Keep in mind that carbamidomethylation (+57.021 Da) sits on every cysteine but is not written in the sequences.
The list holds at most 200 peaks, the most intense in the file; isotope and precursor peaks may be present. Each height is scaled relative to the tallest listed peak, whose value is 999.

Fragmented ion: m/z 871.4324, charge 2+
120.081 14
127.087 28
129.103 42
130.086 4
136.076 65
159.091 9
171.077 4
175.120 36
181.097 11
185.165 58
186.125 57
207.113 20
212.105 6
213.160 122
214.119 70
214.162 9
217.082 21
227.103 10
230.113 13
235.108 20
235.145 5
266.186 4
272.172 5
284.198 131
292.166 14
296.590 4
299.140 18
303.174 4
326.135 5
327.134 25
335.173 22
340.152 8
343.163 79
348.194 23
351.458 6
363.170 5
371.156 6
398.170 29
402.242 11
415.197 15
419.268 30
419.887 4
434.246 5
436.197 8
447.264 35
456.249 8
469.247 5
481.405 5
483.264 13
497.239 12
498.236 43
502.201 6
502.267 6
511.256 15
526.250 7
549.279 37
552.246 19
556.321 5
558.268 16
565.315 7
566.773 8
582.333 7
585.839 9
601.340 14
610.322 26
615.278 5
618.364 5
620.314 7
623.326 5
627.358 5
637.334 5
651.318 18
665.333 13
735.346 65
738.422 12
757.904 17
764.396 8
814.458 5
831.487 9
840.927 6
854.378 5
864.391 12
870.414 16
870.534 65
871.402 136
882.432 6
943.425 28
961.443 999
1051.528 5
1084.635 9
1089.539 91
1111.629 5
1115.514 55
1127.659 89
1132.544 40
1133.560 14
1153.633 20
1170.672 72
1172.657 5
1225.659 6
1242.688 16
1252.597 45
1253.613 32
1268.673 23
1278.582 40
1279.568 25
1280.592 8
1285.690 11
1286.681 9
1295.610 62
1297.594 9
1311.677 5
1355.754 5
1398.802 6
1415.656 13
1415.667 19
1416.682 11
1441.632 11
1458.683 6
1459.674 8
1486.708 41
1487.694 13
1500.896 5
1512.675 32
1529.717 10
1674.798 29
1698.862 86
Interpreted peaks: y8 = 961.443, b3 = 284.198, b2 = 213.160, y6 = 735.346, imm(Y) = 136.076, y10 = 1295.610, a2 = 185.165, y9-NH3 = 1115.514, int YYK[+43.0058] = 498.236, y10-NH3 = 1278.582, y9 = 1132.544, y4 = 549.279, y1 = 175.120, b4 = 447.264, y12-NH3 = 1512.675, a4 = 419.268, int AYY = 398.170, y8-H2O = 943.425, b5 = 610.322, int YY = 327.134, int LAY = 348.194, int YK[+43.0058] = 335.173, int AY-CO = 207.113, int AY = 235.108, int YY-CO = 299.140, y9-NH3++ = 558.268, int LAYY = 511.256, y7 = 864.391, int PE = 227.103, y12 = 1529.717, b2 iso1 = 214.162, y9++ = 566.773, b6-NH3 = 764.396, y3 = 436.197, a5 = 582.333, int PEGEL = 526.250, y11 = 1458.683, b3-H2O = 266.186
Rank 1: VLAYYK[+43.0058]PEGELCTR, 0.90
Modifications: carbamylation on K6; Theoretical neutral mass: 1740.8505 Da; Mass error: -0.1 ppm; Share of listed intensity explained: 57%; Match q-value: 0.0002; Measured neutral mass: 1740.850 Da

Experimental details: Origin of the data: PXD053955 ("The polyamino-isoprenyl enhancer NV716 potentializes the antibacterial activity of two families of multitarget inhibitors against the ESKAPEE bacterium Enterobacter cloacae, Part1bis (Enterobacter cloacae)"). Organism of origin: Enterobacter cloacae. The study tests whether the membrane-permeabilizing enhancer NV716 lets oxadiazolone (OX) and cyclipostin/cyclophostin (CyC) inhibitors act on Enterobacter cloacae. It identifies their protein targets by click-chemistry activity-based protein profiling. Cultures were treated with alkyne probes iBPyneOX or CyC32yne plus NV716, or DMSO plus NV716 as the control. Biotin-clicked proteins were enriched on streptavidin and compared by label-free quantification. The sample: strain: ATCC 23355; material: cell lysate; extract: streptavidin enrichment of click-labelled proteins. Peptides were produced with trypsin as the protease. The instrument used was Q Exactive Plus. Fragment m/z values are singly charged equivalents where a charge could be assigned, and as recorded otherwise.